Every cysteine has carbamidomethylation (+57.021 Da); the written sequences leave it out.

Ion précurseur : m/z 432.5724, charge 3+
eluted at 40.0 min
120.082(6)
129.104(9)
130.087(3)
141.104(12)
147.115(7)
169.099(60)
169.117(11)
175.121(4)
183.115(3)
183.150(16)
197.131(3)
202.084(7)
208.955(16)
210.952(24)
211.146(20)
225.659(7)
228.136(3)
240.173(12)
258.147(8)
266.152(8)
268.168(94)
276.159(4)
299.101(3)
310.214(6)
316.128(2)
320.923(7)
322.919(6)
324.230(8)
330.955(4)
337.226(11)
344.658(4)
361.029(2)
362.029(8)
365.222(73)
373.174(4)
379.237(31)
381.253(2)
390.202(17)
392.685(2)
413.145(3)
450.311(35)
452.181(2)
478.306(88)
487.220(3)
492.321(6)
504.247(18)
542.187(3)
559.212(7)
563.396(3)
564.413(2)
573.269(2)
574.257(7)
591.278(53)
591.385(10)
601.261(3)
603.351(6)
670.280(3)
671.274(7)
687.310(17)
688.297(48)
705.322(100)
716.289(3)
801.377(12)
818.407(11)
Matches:
- PAVPLLNSNNEK, 99%
Modified residues: none
Chemical formula: C56H94N16O19
Error: +5.6 ppm
Bond coverage: 10 of 11
Source protein: Platelet endothelial cell adhesion molecule (PECAM1, P16284)
Position in protein: 640-651
Species: Homo sapiens
Measured neutral mass: 1294.695 Da
Peak annotations: 129.104 (y1-H2O) | 130.087 (y1-NH3) | 141.104 (a2) | 147.115 (y1) | 169.099 (b2) | 183.150 (internal PL-CO) | 197.131 (internal VP) | 202.084 (internal NS) | 211.146 (internal PL) | 228.136 (internal LN) | 240.173 (a3) | 258.147 (y2-H2O) | 268.168 (b3) | 276.159 (y2) | 310.214 (internal VPL) | 316.128 (internal NSN) | 324.230 (internal PLL) | 337.226 (a4) | 365.222 (b4) | 373.174 (y3-NH3) | 381.253 (internal AVPL) | 390.202 (y3) | 450.311 (a5) | 478.306 (b5) | 487.220 (y4-NH3) | 504.247 (y4) | 573.269 (y5-H2O) | 574.257 (y5-NH3) | 591.278 (y5) | 687.310 (y6-H2O) | 688.297 (y6-NH3) | 705.322 (y6) | 801.377 (y7-NH3) | 818.407 (y7)

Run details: The origin of the sample is Homo sapiens. Proteins were digested with trypsin. Peptide fragmentation: HCD.